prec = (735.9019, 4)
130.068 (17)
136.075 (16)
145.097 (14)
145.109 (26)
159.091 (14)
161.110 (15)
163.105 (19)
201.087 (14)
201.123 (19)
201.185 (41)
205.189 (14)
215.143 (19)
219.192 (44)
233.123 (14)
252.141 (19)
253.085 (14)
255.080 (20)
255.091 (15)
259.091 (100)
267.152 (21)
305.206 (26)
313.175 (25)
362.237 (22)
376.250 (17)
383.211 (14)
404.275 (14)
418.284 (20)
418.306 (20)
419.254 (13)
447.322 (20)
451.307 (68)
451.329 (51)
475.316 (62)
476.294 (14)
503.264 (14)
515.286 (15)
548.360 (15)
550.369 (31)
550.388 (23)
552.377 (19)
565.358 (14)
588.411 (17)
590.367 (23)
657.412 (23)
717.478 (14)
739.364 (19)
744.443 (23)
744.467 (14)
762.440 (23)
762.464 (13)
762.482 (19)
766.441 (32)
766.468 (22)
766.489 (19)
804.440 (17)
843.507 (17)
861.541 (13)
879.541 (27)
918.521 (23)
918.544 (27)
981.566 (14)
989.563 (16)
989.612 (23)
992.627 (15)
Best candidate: [iTRAQ8plex]-GILSSVGAEADDDSITLLLSEVK[iTRAQ8plex]
Estimated probability: 0.99
Alternative assignments: n/a
Mods: an iTRAQ 8-plex tag on the N-terminus and an iTRAQ 8-plex tag on K23 | Calculated mass: 2939.6164 Da | Precursor mass error: -12.9 ppm | Explained intensity: 24% | Bond coverage: 11 of 22 | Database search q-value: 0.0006 | Neutral mass: 2939.578 Da | Stretches of unproven order: E9-L17, S20-E21, V22-K23
What each peak is:
550.388,y2 +VK[iTRAQ8plex]
766.468,y4 +SE
879.541,y5 +L
992.627,y6 +L
362.237,b1 +[iTRAQ8plex]-G
475.316,b2 +I
588.411,b3 +L
762.464,b5 +SS
861.541,b6 +V
918.544,b7 +G
989.612,b8 +A
657.412,b4-18
744.467,b5-18
843.507,b6-18
447.322,a2

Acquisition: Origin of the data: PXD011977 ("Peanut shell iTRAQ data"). The specimen is from Arachis hypogaea. Sample details: run type: fraction series; material: shell; extract: high-pH reversed-phase peptide fraction; itraq channels: mixed treatment conditions. Cleaved with trypsin. Acquired on TripleTOF 5600.